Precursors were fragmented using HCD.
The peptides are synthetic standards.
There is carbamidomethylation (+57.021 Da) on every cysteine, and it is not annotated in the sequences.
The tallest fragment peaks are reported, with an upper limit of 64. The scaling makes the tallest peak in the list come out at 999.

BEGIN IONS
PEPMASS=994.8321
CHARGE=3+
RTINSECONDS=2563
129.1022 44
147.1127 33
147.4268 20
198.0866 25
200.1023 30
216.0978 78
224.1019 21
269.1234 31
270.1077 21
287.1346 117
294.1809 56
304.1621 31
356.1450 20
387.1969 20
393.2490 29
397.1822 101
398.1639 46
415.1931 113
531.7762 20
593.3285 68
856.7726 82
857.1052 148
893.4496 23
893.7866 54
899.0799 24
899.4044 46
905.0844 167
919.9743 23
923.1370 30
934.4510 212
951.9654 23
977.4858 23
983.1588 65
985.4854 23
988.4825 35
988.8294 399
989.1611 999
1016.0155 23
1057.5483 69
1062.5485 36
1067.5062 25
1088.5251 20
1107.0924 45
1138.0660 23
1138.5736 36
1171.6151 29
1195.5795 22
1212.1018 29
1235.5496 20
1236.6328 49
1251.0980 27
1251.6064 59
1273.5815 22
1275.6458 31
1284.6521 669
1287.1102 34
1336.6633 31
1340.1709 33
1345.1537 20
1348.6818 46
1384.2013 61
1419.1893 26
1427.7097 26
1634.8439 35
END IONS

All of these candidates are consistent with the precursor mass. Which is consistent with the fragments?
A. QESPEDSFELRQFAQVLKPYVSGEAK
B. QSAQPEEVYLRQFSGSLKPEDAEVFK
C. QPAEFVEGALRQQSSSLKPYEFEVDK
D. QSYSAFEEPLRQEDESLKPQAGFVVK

Final answer: B, QSAQPEEVYLRQFSGSLKPEDAEVFK.

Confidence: high, 99%
Identified fragments: y1-H2O 129.1022 | y1 147.1127 | b2-H2O 198.0866 | internal-AQ 200.1023 | b2 216.0978 | b3-H2O 269.1234 | b3-NH3 270.1077 | b3 287.1346 | y2 294.1809 | internal-PEE 356.1450 | a4 387.1969 | y3 393.2490 | b4-H2O 397.1822 | b4-NH3 398.1639 | b4 415.1931 | y9++ 531.7762 | y5 593.3285 | y24+++ 923.1370 | y8 934.4510 | b17-H2O++ 951.9654 | prec-H2O+++ 988.8294 | prec-NH3+++ 989.1611 | b18-H2O++ 1016.0155 | y18++ 1057.5483 | y9 1062.5485 | y19++ 1107.0924 | b20++ 1138.0660 | b20++ M+1 1138.5736 | b21++ 1195.5795 | y22-H2O++ 1275.6458 | y22++ 1284.6521 | b23-NH3++ 1287.1102 | y23-NH3++ 1340.1709 | b24++ 1345.1537 | y23++ 1348.6818 | y24++ 1384.2013 | y25-NH3++ 1419.1893 | y25++ 1427.7097